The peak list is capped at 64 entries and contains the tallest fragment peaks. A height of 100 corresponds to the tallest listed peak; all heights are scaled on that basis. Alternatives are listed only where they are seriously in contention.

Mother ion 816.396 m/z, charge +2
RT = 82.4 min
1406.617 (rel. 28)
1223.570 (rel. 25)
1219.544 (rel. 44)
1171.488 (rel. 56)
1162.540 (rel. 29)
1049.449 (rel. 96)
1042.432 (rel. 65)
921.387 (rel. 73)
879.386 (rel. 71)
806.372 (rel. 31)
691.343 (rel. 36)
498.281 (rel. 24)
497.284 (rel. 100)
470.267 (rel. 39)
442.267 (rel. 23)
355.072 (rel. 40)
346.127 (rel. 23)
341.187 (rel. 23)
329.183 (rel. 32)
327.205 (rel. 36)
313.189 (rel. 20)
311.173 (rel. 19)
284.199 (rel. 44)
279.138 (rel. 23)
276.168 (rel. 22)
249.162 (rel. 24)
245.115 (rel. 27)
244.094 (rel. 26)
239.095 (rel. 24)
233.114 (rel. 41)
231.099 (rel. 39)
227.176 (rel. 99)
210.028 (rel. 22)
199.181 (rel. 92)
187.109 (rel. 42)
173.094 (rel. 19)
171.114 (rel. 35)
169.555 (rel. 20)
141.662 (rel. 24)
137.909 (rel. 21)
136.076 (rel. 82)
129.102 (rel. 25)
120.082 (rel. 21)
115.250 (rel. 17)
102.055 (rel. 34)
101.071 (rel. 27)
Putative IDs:
#1 ILADGIQDDSDNVTR - 99%
PTMs: none
Chemical formula: C66H110N20O28
Monoisotopic mass: 1630.7798 Da
Stretches of unproven order: A3-D4, S10-V13, T14-R15
Fragment assignments:
1406.617 (rel. 28) ?
1223.570 (rel. 25) ?
1219.544 (rel. 44) y11
1171.488 (rel. 56) ?
1162.540 (rel. 29) y10
1049.449 (rel. 96) y9
1042.432 (rel. 65) ?
921.387 (rel. 73) y8
879.386 (rel. 71) ?
806.372 (rel. 31) y7
691.343 (rel. 36) y6
498.281 (rel. 24) ?
497.284 (rel. 100) ?
470.267 (rel. 39) b5
442.267 (rel. 23) a5
355.072 (rel. 40) ?
346.127 (rel. 23) ?
341.187 (rel. 23) ?
329.183 (rel. 32) ?
327.205 (rel. 36) ?
313.189 (rel. 20) ?
311.173 (rel. 19) ?
284.199 (rel. 44) ?
279.138 (rel. 23) ?
276.168 (rel. 22) y2
249.162 (rel. 24) ?
245.115 (rel. 27) ?
244.094 (rel. 26) int(ADG)
239.095 (rel. 24) ?
233.114 (rel. 41) ?
231.099 (rel. 39) ?
227.176 (rel. 99) b2
210.028 (rel. 22) ?
199.181 (rel. 92) a2
187.109 (rel. 42) ?
173.094 (rel. 19) ?
171.114 (rel. 35) ?
169.555 (rel. 20) ?
141.662 (rel. 24) ?
137.909 (rel. 21) ?
136.076 (rel. 82) ?
129.102 (rel. 25) ?
120.082 (rel. 21) ?
115.250 (rel. 17) ?
102.055 (rel. 34) ?
101.071 (rel. 27) imm. Q

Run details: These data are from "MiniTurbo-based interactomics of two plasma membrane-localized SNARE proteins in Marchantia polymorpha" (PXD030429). Species of origin: Marchantia polymorpha. Digestion protease: trypsin. The instrument in this experiment was Q Exactive; ions were fragmented by HCD.